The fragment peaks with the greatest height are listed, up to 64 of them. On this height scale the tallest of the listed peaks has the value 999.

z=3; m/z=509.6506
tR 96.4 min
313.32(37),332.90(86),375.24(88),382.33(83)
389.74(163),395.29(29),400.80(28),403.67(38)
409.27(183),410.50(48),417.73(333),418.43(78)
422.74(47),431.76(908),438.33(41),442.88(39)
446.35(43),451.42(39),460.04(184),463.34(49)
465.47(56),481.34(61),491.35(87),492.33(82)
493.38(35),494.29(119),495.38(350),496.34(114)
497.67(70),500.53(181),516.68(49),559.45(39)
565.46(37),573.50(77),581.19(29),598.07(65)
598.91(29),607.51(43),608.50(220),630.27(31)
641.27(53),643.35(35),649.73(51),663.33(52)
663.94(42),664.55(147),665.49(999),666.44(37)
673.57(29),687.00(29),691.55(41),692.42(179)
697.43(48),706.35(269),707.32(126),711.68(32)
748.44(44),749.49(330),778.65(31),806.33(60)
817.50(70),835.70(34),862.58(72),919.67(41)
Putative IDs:
* IDR[Label:13C(6)15N(4)]PSIGIGLINLK[Label:13C(6)15N(2)]	99%
Modifications: a heavy SILAC label on R3 and a heavy SILAC label on K14
Monoisotopic mass: 1525.9311 Da
Mass error: -0.7 ppm
Matched intensity: 53%
Backbone bonds with an ion: 8 of 13
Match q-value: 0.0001
Protein's organism: Staphylococcus aureus
Precursor neutral mass: 1525.930 Da
Assignments: 382.33 (y3), 495.38 (y4), 608.50 (y5), 665.49 (y6), 778.65 (y7), 389.74 (y7(2+)), 418.43 (y8(2+)), 395.29 (b3), 692.42 (b6), 749.49 (b7), 375.24 (b7(2+)), 862.58 (b8), 431.76 (b8(2+)), 919.67 (b9), 573.50 (b11(2+)), 687.00 (b13(2+)), 496.34 (y4 isotope), 666.44 (y6 isotope)

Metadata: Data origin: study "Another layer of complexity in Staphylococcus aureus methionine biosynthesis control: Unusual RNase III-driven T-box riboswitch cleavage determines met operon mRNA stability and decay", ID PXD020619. This sample is of Staphylococcus aureus subsp. aureus str. Newman origin. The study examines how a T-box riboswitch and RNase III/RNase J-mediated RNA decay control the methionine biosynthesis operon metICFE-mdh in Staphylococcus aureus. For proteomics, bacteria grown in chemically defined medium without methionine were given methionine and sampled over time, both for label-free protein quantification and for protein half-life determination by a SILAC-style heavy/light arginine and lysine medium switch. The proteins underwent trypsin digestion. The technique used to fragment the peptides was CID. Fragments were measured at unit resolution, so match them within 0.5 m/z.